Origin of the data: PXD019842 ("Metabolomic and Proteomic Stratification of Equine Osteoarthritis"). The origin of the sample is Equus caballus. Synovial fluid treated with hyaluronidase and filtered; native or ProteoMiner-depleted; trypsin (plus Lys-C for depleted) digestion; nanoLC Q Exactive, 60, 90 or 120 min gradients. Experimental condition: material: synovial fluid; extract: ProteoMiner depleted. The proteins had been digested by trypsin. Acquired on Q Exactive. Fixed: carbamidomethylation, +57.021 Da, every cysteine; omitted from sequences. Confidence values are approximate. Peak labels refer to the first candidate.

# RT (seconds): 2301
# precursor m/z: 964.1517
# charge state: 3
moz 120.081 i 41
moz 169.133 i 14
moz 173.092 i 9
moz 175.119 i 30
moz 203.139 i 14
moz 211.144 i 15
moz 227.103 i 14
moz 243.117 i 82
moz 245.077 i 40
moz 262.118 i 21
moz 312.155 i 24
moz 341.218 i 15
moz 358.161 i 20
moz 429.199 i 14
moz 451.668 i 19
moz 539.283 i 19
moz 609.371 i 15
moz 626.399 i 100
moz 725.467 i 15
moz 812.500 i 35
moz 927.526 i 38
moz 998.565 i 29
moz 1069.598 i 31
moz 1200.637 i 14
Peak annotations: 120.081 (immonium F); 173.092 (int. AT); 175.119 (y1+); 211.144 (int. PL); 245.077 (b2+); 262.118 (int. FN); 312.155 (int. DPV); 358.161 (b3+); 429.199 (b4+); 539.283 (int. PVDNI); 609.371 (y5-NH3+); 626.399 (y5+); 725.467 (y6+); 812.500 (y7+); 927.526 (y8+); 998.565 (y9+); 1069.598 (y10+); 1200.637 (y11+)
Peptide: EDLATFDPVDNIVFNMAADSVPLQLR, 0.90
Elemental formula: C128H200N32O42S
Calculated mass: 2889.4219 Da
Mass error: +3.9 ppm
Share of listed intensity explained: 76%
Backbone bonds with an ion: 11 of 25
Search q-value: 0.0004
Protein's organism: Equus caballus
Observed mass: 2889.433 Da